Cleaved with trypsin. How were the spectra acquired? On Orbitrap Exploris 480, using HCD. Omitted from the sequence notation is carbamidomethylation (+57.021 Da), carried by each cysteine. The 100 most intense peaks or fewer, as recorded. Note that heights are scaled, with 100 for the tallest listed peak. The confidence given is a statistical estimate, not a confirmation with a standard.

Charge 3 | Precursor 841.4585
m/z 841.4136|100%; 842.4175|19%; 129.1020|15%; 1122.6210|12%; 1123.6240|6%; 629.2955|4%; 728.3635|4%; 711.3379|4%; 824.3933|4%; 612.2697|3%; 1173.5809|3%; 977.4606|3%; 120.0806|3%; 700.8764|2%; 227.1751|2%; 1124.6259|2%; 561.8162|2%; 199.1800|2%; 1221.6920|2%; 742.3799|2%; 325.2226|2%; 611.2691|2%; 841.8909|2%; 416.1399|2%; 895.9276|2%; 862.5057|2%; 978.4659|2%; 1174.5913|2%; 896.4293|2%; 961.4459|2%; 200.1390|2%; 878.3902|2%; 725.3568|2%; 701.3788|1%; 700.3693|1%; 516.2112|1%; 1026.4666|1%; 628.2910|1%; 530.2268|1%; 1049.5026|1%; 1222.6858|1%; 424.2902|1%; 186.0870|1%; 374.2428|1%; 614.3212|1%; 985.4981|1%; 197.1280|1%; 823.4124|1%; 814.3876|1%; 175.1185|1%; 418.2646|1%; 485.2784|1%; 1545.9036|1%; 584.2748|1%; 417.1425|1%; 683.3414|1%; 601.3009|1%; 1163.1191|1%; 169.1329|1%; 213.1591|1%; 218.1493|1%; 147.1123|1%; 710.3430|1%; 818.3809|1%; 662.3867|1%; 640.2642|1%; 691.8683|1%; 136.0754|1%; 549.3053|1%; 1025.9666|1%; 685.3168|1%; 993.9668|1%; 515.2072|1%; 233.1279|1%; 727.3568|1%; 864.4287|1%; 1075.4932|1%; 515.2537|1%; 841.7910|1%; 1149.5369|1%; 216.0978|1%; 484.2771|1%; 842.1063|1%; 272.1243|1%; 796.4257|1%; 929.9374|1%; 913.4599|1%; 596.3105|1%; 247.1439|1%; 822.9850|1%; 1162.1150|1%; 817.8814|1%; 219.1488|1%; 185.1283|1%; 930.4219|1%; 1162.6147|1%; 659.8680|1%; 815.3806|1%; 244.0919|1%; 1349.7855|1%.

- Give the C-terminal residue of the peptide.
  K, lysine.

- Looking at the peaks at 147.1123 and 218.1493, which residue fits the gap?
  Taking the difference yields 71.0370, in agreement with alanine (A), residue mass 71.0371.

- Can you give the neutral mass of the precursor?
  Neutral mass: 2521.354 Da; formula: (m/z − 1.00728) × 3.

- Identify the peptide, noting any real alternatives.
  AKDTTM[Oxidation]VDVPVKVPYSILMSLAK
Confidence: very high

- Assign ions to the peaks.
  y1-H2O at 129.1020; imm. Y at 136.0754; y1 at 147.1123; b2 at 200.1390; y2 at 218.1493; internal PVK at 325.2226; y4 at 418.2646; internal VPVK at 424.2902; y5 at 549.3053; y10²⁺ at 561.8162; y6 at 662.3867; b13-H2O²⁺ at 691.8683; b13²⁺ at 700.8764; b13²⁺+i at 701.3788; b8-CH4SO at 814.3876; y15²⁺ at 822.9850; y8 at 862.5057; b8 at 878.3902; b9-CH4SO at 913.4599; b9 at 977.4606; b9+i at 978.4659; y10 at 1122.6210; y10+i at 1123.6240; y10+2i at 1124.6259; y21²⁺ at 1162.1150; y21²⁺+i at 1162.6147; y21²⁺+2i at 1163.1191; b11 at 1173.5809; b11+i at 1174.5913; y11 at 1221.6920; y11+i at 1222.6858; y12 at 1349.7855; y14 at 1545.9036

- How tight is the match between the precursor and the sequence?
  m/z (calc) = 841.4585; error = 0.0 ppm.